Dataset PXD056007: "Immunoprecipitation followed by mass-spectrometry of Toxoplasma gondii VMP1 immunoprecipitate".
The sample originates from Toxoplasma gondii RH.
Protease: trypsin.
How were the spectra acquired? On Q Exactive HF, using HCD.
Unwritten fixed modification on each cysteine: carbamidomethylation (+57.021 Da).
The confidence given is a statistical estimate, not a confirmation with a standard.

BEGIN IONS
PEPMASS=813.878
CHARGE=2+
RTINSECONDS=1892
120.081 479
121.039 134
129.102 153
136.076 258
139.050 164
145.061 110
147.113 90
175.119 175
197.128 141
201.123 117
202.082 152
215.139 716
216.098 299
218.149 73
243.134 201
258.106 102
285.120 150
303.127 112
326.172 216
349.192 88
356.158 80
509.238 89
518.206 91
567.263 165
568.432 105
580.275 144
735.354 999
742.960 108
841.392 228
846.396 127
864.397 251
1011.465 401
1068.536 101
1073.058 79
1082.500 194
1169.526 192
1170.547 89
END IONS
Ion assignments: immonium F 120.081, y1-H2O 129.102, y1 147.113, y2-NH3 201.123, internal NS 202.082, a2 215.139, internal TN 216.098, y2 218.149, b2 243.134, b3-H2O 326.172, y3 349.192, y5 567.263, y7 735.354, y8 864.397, y9 1011.465, y10 1082.500, y11 1169.526
Match: EITNSAFEPASMMAK - secure
Modifications: none | Intensity explained: 65% | Cleavages seen: 10 of 14 | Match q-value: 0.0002 | Taxon: Toxoplasma gondii | Peptide ends: one end was not made by the enzyme